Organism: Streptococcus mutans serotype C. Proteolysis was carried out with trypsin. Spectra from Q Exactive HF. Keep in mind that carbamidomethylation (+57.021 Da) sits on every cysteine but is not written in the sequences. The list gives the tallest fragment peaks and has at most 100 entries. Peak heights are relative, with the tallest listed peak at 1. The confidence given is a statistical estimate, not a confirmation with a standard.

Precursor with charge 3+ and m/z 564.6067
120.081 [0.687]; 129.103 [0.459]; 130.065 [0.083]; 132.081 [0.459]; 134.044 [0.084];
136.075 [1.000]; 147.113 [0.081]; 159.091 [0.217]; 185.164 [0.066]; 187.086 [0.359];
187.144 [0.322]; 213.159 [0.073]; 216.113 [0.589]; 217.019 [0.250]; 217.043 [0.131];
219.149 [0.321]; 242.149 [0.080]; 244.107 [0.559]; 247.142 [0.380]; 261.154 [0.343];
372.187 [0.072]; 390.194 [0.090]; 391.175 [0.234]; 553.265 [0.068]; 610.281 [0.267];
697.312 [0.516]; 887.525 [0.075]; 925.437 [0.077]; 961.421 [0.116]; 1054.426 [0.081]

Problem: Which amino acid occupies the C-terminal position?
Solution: K, that is, lysine.

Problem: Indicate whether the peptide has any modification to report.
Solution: No.

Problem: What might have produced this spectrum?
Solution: GWFVLQTYSGYENK
Estimated confidence: very strong

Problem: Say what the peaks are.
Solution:
y(1)	147.113
y(2)	261.154
y(3)	390.194
y(5)	610.281
y(6)	697.312
y(8)	961.421
b(2)	244.107
b(3)	391.175
y(1)-H2O	129.103
y(3)-H2O	372.187
y(3)-NH3++	187.086
a(2)	216.113
int(VL-CO)	185.164
int(VL)	213.159
int(FV-CO)	219.149
int(LQ)	242.149
int(FV)	247.142
immonium F	120.081
immonium Y	136.075
immonium W	159.091

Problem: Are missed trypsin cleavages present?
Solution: None were missed.

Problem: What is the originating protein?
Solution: Transcription termination/antitermination protein NusG (nusG, A0AAX1K2L3), residues 7 to 20.

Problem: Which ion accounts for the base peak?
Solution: Ion: immonium Y. m/z: 136.075. Corresponds to the immonium ion of tyrosine.

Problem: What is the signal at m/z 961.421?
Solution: m/z: 961.421 | Ion: y(8) | Description: the last 8 residues (TYSGYENK), charge 1+